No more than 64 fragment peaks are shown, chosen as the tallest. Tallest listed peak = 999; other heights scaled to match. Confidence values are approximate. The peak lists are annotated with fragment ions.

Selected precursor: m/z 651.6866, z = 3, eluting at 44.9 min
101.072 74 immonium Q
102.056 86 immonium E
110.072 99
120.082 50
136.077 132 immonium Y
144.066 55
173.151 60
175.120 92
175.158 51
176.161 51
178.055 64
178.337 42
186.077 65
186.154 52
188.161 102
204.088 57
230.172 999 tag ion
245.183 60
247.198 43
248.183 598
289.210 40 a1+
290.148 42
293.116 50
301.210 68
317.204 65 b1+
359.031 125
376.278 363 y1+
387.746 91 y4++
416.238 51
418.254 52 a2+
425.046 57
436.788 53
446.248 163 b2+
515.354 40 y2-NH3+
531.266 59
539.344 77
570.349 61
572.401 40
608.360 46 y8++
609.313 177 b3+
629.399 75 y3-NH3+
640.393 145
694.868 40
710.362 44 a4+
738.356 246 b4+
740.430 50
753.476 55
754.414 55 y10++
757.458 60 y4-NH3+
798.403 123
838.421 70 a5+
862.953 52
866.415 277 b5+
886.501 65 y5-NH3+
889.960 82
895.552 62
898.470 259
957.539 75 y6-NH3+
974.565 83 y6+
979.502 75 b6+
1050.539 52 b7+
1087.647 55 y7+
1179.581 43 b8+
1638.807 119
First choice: [TMT6plex]-SQ[Deamidated]YEQLAEQNRK[TMT6plex] [99%]
Molecular formula: C78[13C]8H139N21[15N]2O28; Theoretical neutral mass: 1952.0369 Da; Error: +0.5 ppm; Cleavages seen: 9 of 11; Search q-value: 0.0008; From protein: Keratin, type I cytoskeletal 10 (KRT10, P13645); Location: 323-334; Species: Homo sapiens; Measured neutral mass: 1952.038 Da; Residues whose order the peaks leave open: Q9-R11

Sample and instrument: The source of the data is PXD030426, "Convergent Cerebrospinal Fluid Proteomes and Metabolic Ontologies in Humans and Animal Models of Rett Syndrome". Species in the dataset: Homo sapiens and Rattus norvegicus. The digest was prepared with trypsin. Spectra from Orbitrap Fusion Lumos, fragmentation method HCD.